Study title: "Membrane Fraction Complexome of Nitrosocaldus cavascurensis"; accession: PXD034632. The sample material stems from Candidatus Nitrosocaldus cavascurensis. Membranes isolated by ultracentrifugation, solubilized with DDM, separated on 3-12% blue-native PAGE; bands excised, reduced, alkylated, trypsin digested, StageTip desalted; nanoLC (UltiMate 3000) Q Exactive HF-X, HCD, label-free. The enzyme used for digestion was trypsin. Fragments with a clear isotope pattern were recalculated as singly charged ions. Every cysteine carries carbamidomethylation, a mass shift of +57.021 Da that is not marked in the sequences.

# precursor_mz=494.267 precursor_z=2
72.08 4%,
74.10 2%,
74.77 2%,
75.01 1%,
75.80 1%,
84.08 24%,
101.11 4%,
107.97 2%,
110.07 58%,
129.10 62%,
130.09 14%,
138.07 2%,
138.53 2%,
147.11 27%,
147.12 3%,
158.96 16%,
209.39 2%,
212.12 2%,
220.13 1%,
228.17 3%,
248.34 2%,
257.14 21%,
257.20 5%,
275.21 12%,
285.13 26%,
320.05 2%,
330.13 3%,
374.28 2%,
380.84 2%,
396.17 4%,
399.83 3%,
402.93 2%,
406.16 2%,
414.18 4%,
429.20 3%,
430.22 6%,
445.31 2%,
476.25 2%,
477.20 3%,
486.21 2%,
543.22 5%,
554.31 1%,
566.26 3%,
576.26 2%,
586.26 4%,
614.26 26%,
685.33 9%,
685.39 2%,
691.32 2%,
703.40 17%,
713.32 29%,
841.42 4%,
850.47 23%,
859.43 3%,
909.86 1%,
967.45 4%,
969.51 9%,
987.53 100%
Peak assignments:
immonium V: 72.08
immonium K-NH3: 84.08
immonium K: 101.11
immonium H: 110.07
y1-H2O: 129.10
y1-NH3: 130.09
y1: 147.11
int(VK): 228.17
a2: 257.14
y2-H2O: 257.20
y2: 275.21
b2: 285.13
int(EEA): 330.13
y3: 374.28
b3-H2O: 396.17
int(FEE): 406.16
b3: 414.18
int(EEAV): 429.20
y4: 445.31
int(FEEA): 477.20
b4: 543.22
a5: 586.26
b5: 614.26
a6: 685.33
y6-H2O: 685.39
y6: 703.40
b6: 713.32
b7: 841.42
y7: 850.47
parent: 987.53
Peptide: HFEEAVKK
Assignment confidence: 99%
Calculated monoisotopic mass: 986.5185 Da
Explained intensity: 86%
Cleavages seen: 7 of 7
From protein: Cell division cycle protein 48 homolog AF_1297 (NCAV_1715, A0A2K5ATA1)
Residues: 697-704
Observed mass: 986.519 Da